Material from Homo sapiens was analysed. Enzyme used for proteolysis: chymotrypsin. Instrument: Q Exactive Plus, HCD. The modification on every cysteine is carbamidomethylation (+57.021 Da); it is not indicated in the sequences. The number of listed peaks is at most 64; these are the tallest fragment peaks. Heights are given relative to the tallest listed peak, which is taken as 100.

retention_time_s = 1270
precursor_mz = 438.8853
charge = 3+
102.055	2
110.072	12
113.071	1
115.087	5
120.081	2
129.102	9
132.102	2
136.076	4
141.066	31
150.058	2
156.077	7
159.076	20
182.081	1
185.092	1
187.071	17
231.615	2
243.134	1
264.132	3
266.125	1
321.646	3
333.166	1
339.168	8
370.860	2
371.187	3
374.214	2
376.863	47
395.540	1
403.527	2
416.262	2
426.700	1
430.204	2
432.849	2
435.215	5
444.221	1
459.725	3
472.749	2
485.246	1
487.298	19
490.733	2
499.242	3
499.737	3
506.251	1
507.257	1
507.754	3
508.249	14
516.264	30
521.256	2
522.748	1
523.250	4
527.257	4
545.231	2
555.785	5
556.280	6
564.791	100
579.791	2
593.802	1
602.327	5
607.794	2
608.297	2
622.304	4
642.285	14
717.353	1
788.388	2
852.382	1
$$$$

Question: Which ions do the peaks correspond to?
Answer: 132.102 (y1), 416.262 (y3), 487.298 (y4), 602.327 (y5), 717.353 (y6), 788.388 (y7), 472.749 (y8++), 516.264 (y9++), 564.791 (y10++), 376.863 (y10+++), 622.304 (y11++), 187.071 (b2), 527.257 (b5), 264.132 (b5++), 243.134 (y2-NH3), 507.257 (y9-H2O++), 507.754 (y9-NH3++), 555.785 (y10-H2O++), 556.280 (y10-NH3++), 159.076 (a2), 185.092 (int. PS), 430.204 (int. SRAD), 642.285 (int. PSRADD)

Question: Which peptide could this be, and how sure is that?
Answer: ADPSRADDARQL
Probability: 99%